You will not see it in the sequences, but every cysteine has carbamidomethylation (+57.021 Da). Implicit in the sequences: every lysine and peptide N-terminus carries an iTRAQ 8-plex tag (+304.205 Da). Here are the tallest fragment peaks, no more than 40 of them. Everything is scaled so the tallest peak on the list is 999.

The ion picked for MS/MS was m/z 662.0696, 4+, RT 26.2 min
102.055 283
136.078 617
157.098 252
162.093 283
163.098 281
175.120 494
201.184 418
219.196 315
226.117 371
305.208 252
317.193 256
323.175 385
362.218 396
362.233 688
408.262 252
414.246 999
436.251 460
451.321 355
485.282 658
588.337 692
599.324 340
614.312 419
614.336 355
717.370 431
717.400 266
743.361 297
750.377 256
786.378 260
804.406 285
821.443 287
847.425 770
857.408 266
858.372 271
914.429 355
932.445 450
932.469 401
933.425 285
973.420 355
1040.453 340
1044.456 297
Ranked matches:
  GPEESQPPQLYAADDEEAPAAR [almost certain]
Molecular formula: C106[13C]7H173N30[15N]O42
Precursor error: -2.5 ppm
Cleavages seen: 12 of 21
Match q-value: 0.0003
Protein: Exoribonuclease phosphorolytic domain-containing protein (EXOSC6, A0ABI7WDB1)
Protein positions: 10-31
Order not shown by the fragments: P2-E3, P7-A12
Annotation: y1 +R (175.120) | y3 +AA (317.193) | y4 +P (414.246) | y5 +A (485.282) | y7 +EE (743.361) | y9 +DD (973.420) | y10 +A (1044.456) | y16 2+ (857.408) | b1 +G (362.233) | b3 +PE (588.337) | b4 +E (717.370) | b5 +S (804.406) | b6 +Q (932.469) | internal QP (226.117) | E immonium (102.055) | Y immonium (136.078)

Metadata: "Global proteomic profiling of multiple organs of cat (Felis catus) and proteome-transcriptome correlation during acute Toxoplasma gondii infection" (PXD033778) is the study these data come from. Taxonomy: Felis catus. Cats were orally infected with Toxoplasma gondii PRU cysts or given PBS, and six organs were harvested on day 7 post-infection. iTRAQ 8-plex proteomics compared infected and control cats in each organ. Conditions of this sample: time: 7 days post-infection. Protease used: trypsin. Acquired on TripleTOF 5600.